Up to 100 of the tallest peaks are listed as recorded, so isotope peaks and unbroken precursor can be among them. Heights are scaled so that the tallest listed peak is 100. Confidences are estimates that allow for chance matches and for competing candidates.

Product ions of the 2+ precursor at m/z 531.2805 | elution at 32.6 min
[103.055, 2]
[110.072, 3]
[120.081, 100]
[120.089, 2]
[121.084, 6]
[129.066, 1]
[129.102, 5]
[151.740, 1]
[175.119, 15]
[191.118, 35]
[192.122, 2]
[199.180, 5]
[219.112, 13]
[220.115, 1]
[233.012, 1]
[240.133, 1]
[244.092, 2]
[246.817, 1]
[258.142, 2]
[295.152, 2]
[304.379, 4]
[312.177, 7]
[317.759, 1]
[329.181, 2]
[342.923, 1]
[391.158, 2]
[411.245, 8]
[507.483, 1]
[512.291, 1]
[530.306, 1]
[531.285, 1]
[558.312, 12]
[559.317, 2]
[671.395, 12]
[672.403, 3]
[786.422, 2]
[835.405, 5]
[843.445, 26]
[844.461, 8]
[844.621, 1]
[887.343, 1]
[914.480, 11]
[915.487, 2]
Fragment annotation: y1 +R (175.119) | y2 +H (312.177) | y3 +V (411.245) | y4 +F (558.312) | y5 +L (671.395) | y6 +D (786.422) | y7 +G (843.445) | y8 +A (914.480) | b2 +FA (219.112) | b4 +GD (391.158) | y2-NH3 (295.152) | a2 (191.118) | internal-AG (129.066) | internal-AGD (244.092) | imm H (110.072) | imm F (120.081) | imm F 13C (121.084) | a2 13C (192.122) | b2 13C (220.115) | y4 13C (559.317) | y5 13C (672.403) | y8 13C (915.487)
Best match: FAGDLFVHR - almost certain
Modifications: none
Formula: C50H72N14O12
Theoretical neutral mass: 1060.5454 Da
Intensity explained: 85%
Backbone bonds with an ion: 8 of 8
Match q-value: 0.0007
Observed mass: 1060.546 Da
Order taken from the database: none

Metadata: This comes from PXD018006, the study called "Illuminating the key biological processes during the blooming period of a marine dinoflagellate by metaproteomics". Source organism: Prorocentrum donghaiense. Sample details: material: cells (field phytoplankton); setting: coastal sea, dinoflagellate bloom area; extract: tryptic peptides, high-pH reversed-phase fraction. Proteolysis: trypsin. Tandem mass spectra were obtained on Q Exactive HF by means of HCD fragmentation.